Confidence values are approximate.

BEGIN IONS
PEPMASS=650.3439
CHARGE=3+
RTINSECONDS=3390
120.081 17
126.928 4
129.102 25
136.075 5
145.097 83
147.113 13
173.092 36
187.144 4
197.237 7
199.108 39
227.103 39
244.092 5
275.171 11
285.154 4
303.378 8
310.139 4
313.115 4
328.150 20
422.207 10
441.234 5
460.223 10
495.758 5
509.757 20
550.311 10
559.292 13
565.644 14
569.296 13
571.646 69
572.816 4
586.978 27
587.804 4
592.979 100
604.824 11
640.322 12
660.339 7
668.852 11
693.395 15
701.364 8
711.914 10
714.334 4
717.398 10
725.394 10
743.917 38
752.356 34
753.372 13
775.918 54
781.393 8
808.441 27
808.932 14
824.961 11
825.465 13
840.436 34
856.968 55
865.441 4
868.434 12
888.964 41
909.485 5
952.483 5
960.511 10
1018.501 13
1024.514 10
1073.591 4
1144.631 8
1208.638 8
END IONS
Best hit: TAPETLQAIDKM(ox)IVM(ox)GAK
P(correct): 99%
Mods: oxidation on M12 and oxidation on M15
Formula: C83H145N21O28S2
Theoretical neutral mass: 1948.0009 Da
Precursor error: +4.6 ppm
Explained intensity: 58%
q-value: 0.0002
Measured neutral mass: 1948.010 Da
Fragment ions: y1-H2O at 129.10, a2 at 145.10, y1 at 147.11, b2 at 173.09, y3 at 275.17, PET-H2O internal at 310.14, PET internal at 328.15, y4 at 422.21, PETL internal at 441.23, PETLQ internal at 569.30, y16^3 at 592.98, y11^2 at 604.82, y12-NH3^2 at 660.34, y12^2 at 668.85, y13-CH4SO^2 at 693.40, y7-CH4SO at 717.40, y13^2 at 725.39, y14-CH4SO^2 at 743.92, y14^2 at 775.92, y7 at 781.39, y15-CH4SO^2 at 808.44, y15^2 at 840.44, y16-CH4SO^2 at 856.97, y16^2 at 888.96, y8 at 909.49, y9 at 1024.51, y11 at 1208.64

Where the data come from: Digestion was done with trypsin. Fragmentation type: HCD.